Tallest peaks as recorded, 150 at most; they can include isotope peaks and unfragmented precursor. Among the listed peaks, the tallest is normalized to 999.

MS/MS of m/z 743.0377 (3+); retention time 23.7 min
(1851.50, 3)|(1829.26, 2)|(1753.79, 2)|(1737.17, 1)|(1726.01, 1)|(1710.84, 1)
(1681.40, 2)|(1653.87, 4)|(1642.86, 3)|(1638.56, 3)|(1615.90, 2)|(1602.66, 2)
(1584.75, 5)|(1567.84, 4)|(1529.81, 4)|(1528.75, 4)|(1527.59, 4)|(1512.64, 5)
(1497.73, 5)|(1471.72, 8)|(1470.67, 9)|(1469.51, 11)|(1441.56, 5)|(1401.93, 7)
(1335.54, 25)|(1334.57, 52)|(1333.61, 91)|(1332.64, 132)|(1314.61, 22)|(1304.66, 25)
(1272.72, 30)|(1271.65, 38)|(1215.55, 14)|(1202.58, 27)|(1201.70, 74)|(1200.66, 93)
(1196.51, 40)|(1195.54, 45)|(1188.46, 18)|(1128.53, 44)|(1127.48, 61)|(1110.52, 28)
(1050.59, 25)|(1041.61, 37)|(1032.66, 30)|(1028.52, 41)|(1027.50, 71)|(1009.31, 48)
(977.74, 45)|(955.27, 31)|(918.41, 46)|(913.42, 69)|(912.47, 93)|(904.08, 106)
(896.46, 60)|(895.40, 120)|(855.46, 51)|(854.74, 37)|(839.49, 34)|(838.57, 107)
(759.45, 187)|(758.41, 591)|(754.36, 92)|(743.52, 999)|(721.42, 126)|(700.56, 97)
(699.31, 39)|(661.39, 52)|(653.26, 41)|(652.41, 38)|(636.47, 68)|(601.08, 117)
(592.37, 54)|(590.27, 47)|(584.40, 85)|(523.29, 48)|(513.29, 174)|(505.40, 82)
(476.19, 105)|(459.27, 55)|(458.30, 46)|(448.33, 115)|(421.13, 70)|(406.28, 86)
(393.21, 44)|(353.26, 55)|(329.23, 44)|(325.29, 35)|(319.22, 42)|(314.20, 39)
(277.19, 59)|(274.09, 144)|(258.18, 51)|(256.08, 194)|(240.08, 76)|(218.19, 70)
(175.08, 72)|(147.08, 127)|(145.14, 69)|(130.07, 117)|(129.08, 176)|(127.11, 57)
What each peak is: 147.08 [y1] | 218.19 [y2] | 319.22 [y3] | 406.28 [y4] | 590.27 [y6] | 661.39 [y7] | 758.41 [y8] | 895.40 [y9] | 448.33 [y9^2] | 1200.66 [y12] | 601.08 [y12^2] | 1271.65 [y13] | 636.47 [y13^2] | 700.56 [y14^2] | 838.57 [y16^2] | 904.08 [y17^2] | 977.74 [y18^2] | 145.14 [b2] | 274.09 [b3] | 421.13 [b4] | 699.31 [b6] | 1027.50 [b9] | 1195.54 [b11] | 1332.64 [b12] | 523.29 [b14^3] | 955.27 [b18^2] | 129.08 [y1-18] | 127.11 [b2-18] | 256.08 [b3-18] | 1314.61 [b12-18] | 393.21 [a4] | 759.45 [y8+i] | 896.46 [y9+i] | 1028.52 [b9+i] | 1196.51 [b11+i] | 1201.70 [y12+i] | 1272.72 [y13+i] | 1333.61 [b12+i]
Potential peptides:
1. GSEFMFEKAPAHHPAAISTAK [confident]
Mods: none
Theoretical neutral mass: 2226.0892 Da
Error: +0.9 ppm
Explained intensity: 52%
Cleavages seen: 17 of 20
Organism: Homo sapiens
Measured neutral mass: 2226.091 Da

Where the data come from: Organism(s): Homo sapiens. Proteins were subjected to digestion with trypsin. Fragmentation: HCD; instrument: Orbitrap Fusion. Fragments were measured at unit resolution, so match them within 0.5 m/z.